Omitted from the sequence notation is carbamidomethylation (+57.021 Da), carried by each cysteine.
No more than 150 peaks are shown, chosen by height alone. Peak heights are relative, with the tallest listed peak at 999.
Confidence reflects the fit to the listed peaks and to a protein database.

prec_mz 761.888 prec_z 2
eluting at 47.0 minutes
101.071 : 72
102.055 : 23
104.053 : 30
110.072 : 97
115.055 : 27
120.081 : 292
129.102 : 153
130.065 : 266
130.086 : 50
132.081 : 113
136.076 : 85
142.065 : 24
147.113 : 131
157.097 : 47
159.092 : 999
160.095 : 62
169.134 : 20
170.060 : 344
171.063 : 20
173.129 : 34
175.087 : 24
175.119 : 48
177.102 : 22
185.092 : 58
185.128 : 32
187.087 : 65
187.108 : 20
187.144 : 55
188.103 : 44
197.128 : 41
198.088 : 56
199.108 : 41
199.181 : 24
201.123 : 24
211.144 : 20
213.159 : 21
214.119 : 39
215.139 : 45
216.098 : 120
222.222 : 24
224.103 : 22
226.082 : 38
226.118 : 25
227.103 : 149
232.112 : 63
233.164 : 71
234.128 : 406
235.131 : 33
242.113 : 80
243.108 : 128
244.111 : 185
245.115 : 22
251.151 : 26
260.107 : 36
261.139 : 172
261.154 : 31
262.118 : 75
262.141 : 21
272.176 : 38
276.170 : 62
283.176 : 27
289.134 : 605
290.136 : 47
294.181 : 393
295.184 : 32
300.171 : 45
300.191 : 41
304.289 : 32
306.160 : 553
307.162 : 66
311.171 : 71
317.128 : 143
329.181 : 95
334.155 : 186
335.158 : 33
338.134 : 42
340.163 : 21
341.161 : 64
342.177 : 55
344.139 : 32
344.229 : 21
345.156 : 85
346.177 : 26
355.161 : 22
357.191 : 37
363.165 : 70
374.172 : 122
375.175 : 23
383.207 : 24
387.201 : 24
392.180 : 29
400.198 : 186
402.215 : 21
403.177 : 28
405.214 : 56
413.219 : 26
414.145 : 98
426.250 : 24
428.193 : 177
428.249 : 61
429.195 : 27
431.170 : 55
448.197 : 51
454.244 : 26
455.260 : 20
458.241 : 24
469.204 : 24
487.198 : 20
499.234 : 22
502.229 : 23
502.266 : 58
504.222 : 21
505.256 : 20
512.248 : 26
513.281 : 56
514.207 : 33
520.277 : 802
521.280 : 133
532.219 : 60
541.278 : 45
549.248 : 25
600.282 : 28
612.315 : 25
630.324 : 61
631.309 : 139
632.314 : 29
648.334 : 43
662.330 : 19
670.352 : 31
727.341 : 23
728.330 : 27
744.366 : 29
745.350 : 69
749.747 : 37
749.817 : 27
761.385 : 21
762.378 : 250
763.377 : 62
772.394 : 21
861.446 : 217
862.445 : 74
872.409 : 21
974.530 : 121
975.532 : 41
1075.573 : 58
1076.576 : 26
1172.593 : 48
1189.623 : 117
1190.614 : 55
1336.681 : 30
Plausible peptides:
#1 WFNTLVNQPEFK (confidence 0.99)
Mods: none
Monoisotopic mass: 1521.7616 Da
Bond coverage: 9 of 11
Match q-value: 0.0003
Stretches of unproven order: V6-N7, P9-E10
Annotation:
mz,ion
101.071,imm Q
102.055,imm E
120.081,imm F
129.102,y1-H2O
130.086,y1-NH3
147.113,y1
159.092,imm W
160.095,imm W iso1
187.144,internal TL-CO
188.103,internal NT-CO
197.128,internal TL-H2O
198.088,internal NT-H2O
199.108,internal PE-CO
213.159,internal LV
214.119,internal VN
215.139,internal TL
216.098,internal NT
226.118,internal QP
227.103,internal PE
243.108,internal NQ
262.118,internal FN
276.170,y2-H2O
294.181,y2
295.184,y2 iso1
306.160,a2
307.162,a2 iso1
311.171,internal NTL-H2O
329.181,internal NTL
334.155,b2
335.158,b2 iso1
340.163,internal NQP
342.177,internal VNQ
345.156,internal FNT-H2O
355.161,internal QPE
363.165,internal FNT
374.172,internal PEF
375.175,internal PEF iso1
405.214,y3-H2O
428.249,internal NTLV
431.170,b3-NH3
448.197,b3
455.260,internal LVNQ
469.204,internal NQPE
502.229,internal QPEF
502.266,y4-H2O
520.277,y4
521.280,y4 iso1
532.219,b4-NH3
549.248,b4
630.324,y5-H2O
631.309,y5-NH3
632.314,y5-NH3 iso1
648.334,y5
662.330,b5
744.366,b6-NH3
745.350,y6-NH3
861.446,y7
862.445,y7 iso1
974.530,y8
975.532,y8 iso1
1075.573,y9
1076.576,y9 iso1
1172.593,y10-NH3
1189.623,y10
1336.681,y11

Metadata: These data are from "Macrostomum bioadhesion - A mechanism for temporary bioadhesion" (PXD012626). The material is from Macrostomum lignano. The study identifies the proteins behind temporary adhesion in the flatworm Macrostomum lignano. Adhesive footprints from intact and tail-amputated worms, deglycosylated tail tissue, and lectin PNA pull-downs with blocked-lectin controls were analysed by LC-MS/MS after digestion with different proteases. The sample: strain: DV1. Digestion of the proteins employed trypsin. The mass spectrometer used was Q Exactive, with HCD as the fragmentation method.